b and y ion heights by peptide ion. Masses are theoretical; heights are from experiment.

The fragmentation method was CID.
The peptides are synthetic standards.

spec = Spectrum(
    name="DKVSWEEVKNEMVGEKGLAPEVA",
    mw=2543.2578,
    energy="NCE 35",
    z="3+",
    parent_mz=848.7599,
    mass=[415.219,486.256,487.235,616.309,672.825,738.345,745.352,784.456,786.409,787.880,816.390,874.394,880.912,900.464,913.499,944.959,970.520,973.463,1030.012,1058.025,1065.530,1069.589,1101.557,1114.057,1151.075,1178.578,1200.629],
    abundance=[120,40,20,20,30,30,20,20,360,190,40,20,70,20,20,60,80,50,280,60,999,30,70,20,50,509,10],
    label=["y4","y5","b8++","b5","b11++","b12++","b6","y8","y15++","b13++","b14++","b7","b15++","y17++","y9","b16++","y10","b8","b18++","y19++","b19++","y11","b9","b20++","y21++","b21++","y12"]
)

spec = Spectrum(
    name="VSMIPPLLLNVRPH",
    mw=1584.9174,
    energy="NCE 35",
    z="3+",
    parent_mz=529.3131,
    mass=[187.108,253.130,311.675,318.148,368.217,409.231,424.759,431.232,481.301,508.299,578.353,622.342,634.896,700.416,735.426,743.932,848.510],
    abundance=[60,20,10,70,20,20,20,160,10,120,999,30,190,739,40,300,30],
    label=["b2","y2","y5++","b3","y6++","y3","y7++","b4","y8++","y4","y10++","y5","y11++","y12++","y6","y13++","y7"]
)

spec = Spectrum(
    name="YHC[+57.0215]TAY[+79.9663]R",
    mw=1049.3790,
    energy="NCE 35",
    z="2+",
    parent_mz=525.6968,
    mass=[175.119,301.130,317.126,418.149,438.641,444.165,461.160,489.186,562.208,590.233,633.245,750.264,876.275],
    abundance=[40,999,10,50,20,549,210,70,50,320,20,919,50],
    label=["y1","b2","b5++","y2","b6++","y6++","b3","y3","b4","y4","b5","y5","b6"]
)